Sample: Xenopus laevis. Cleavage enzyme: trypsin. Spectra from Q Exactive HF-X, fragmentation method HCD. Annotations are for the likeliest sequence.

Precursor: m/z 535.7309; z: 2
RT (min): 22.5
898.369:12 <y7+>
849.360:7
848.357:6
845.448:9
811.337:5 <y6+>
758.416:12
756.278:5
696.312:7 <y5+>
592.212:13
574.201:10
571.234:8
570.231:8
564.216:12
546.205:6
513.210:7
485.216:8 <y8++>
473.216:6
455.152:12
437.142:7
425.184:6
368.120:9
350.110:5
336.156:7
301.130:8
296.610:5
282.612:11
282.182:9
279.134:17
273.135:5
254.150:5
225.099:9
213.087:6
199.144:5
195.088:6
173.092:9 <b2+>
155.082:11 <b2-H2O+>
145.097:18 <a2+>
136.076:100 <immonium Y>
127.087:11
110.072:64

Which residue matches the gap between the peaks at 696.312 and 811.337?
Here the gap is 115.025, a match for aspartate (D) with its residue mass of 115.027.

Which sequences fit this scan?
TASDGDYWR (prob. 99%)